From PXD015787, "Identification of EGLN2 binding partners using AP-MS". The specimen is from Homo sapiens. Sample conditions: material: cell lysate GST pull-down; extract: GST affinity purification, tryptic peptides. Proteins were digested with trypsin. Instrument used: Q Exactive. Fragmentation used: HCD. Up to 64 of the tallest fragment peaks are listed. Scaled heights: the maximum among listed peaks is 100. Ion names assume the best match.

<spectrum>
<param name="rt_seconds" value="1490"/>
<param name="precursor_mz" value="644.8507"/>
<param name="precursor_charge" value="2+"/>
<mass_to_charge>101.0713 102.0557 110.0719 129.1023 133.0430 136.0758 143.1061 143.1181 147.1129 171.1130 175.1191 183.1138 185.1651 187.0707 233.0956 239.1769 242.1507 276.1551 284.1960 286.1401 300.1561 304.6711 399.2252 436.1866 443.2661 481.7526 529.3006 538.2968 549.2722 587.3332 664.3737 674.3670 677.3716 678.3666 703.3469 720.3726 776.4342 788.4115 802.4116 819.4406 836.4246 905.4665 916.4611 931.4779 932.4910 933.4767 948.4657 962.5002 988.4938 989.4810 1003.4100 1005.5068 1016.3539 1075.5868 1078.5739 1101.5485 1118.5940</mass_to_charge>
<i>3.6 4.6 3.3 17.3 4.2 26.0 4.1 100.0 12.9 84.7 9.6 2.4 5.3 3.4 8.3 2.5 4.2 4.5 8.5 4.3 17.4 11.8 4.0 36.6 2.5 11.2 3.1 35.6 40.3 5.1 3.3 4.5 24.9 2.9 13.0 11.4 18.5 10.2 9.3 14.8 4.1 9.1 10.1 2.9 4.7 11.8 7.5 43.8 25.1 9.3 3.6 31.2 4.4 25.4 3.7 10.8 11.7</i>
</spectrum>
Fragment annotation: {"y1": 147.1129, "y2": 276.1551, "y3": 436.1866, "y4": 549.2722, "y5": 720.3726, "y6": 819.4406, "y8": 1005.5068, "y9": 1118.5940, "b2": 171.1130, "b3": 284.1960, "y1-H2O": 129.1023, "y5-NH3": 703.3469, "y6-NH3": 802.4116, "y9-NH3": 1101.5485, "a2": 143.1181, "int GE": 187.0707, "int GEV": 286.1401, "int LGE": 300.1561, "int VLGE": 399.2252, "immonium E": 102.0557, "immonium C(cam)": 133.0430}
Putative peptide: AVLGEVK[+43.0058]LC[+57.0215]EK 70%; [+43.0058]-AVLGEVKLC[+57.0215]EK 15%
The fragments leave the site open.
From protein: Elongation factor 1-gamma (EEF1G, P26641) | Protein's organism: Homo sapiens | Neutral mass: 1287.687 Da